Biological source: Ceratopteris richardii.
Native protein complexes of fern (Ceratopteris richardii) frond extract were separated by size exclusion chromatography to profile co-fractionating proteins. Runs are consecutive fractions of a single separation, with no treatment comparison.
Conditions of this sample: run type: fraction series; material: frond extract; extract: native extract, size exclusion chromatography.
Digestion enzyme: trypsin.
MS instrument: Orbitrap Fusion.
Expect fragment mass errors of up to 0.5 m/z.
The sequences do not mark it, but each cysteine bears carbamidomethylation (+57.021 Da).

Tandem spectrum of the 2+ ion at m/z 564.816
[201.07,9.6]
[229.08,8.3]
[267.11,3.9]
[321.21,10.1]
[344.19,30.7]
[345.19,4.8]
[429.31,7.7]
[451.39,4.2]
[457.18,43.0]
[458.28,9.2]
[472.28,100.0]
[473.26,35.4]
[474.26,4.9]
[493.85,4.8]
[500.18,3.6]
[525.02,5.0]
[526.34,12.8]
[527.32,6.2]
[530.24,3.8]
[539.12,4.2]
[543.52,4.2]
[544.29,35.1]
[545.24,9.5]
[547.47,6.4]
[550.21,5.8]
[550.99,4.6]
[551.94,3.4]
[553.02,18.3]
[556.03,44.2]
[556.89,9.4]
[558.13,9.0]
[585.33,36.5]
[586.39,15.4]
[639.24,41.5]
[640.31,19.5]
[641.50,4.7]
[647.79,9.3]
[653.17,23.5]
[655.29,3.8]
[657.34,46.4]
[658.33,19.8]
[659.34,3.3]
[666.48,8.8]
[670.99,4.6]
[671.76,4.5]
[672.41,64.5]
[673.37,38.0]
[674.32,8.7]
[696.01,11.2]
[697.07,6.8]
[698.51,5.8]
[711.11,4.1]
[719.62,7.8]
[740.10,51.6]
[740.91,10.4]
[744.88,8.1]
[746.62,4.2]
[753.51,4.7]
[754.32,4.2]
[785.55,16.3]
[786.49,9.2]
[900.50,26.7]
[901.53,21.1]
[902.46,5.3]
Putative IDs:
1) DLDLSLPSIR 99%
Elemental formula: C49H85N13O17
Residues the ladder does not order: D1-L2, P7-R10
Fragment assignments:
m/z 472.28: y4
m/z 585.33: y5
m/z 672.41: y6
m/z 785.55: y7
m/z 900.50: y8
m/z 229.08: b2
m/z 344.19: b3
m/z 457.18: b4
m/z 544.29: b5
m/z 657.34: b6
m/z 655.29: y6-NH3
m/z 201.07: a2
m/z 429.31: a4
m/z 556.03: parent-H2O^2+
m/z 458.28: b4 iso1
m/z 473.26: y4 iso1
m/z 545.24: b5 iso1
m/z 586.39: y5 iso1
m/z 658.33: b6 iso1
m/z 786.49: y7 iso1